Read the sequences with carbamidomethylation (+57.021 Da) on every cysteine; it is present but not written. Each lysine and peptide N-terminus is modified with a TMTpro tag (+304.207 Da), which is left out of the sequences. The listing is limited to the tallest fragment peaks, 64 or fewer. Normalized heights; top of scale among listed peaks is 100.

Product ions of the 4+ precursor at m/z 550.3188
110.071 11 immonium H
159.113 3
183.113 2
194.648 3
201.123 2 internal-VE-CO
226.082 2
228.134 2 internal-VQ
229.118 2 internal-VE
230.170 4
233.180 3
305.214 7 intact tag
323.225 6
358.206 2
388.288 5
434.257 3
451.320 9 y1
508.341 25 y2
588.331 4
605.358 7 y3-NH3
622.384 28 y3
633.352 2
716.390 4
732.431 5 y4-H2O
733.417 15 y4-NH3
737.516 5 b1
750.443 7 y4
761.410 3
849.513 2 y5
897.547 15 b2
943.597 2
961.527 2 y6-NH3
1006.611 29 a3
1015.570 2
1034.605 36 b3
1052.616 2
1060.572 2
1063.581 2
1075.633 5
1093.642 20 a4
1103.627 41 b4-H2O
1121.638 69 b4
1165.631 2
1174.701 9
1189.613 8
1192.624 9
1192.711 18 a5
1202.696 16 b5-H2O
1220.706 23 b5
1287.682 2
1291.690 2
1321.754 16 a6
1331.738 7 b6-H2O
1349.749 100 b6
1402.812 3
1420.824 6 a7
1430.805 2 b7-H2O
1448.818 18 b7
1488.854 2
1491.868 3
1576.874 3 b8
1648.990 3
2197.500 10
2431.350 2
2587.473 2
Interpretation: KCHSVEVQNGK (99%)
Elemental formula: C76[13C]21H163N21[15N]6O27S
Mass error: +0.1 ppm
Explained intensity: 82%
Cleavages seen: 10 of 10
Source protein: WD and tetratricopeptide repeats protein 1 (Wdtc1, A6ISW4)
Position in protein: 311-321
Precursor neutral mass: 2197.246 Da
Residues whose order the peaks leave open: none

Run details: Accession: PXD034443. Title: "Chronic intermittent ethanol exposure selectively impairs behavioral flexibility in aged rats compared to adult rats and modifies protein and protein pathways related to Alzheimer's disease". The sample under study is from Rattus norvegicus. The sample: material: hippocampus; time: aged (70 weeks old at start); tmt mix: ethanol gavage and water gavage rats; fraction: 10. For digestion, trypsin was used. Instrument = Q Exactive HF.